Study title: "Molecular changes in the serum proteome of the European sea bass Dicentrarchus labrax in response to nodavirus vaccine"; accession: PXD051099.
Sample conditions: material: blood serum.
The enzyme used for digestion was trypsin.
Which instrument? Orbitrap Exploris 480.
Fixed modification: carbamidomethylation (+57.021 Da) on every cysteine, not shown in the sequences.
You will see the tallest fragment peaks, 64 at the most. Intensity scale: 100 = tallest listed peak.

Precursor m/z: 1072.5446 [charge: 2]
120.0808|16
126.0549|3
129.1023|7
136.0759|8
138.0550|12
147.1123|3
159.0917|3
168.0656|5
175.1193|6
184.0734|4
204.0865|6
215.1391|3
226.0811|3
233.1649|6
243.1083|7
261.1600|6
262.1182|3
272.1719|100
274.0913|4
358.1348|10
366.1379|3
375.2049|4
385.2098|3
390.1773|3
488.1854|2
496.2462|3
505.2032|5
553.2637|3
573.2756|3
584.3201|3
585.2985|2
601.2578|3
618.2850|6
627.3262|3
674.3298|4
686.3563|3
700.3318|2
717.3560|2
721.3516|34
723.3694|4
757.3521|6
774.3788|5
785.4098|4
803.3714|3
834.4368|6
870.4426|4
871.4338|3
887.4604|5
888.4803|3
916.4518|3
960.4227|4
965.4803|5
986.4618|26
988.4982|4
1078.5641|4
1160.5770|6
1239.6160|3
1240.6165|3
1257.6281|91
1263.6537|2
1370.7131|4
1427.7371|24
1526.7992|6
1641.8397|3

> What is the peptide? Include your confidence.
LFNQDVGLPPFLETWDPR - firm

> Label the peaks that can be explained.
175.12: y1, 272.17: y2, 573.28: y4, 674.33: y5, 803.37: y6, 916.45: y7, 1160.58: y9, 1257.63: y10, 1370.71: y11, 1427.74: y12, 1526.80: y13, 1641.84: y14, 261.16: b2, 375.20: b3, 618.29: b5, 717.36: b6, 774.38: b7, 887.46: b8, 1239.62: y10-H2O, 1240.62: y10-NH3, 601.26: b5-NH3, 700.33: b6-NH3, 757.35: b7-NH3, 870.44: b8-NH3, 233.16: a2, 243.11: NQ internal, 262.12: FN internal, 358.13: NQD internal, 385.21: DVGL internal, 390.18: FNQ internal, 505.20: FNQD internal, 120.08: imm F, 159.09: imm W

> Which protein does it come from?
SHSP domain-containing protein (A0A8P4K4R6), residues 33 to 50.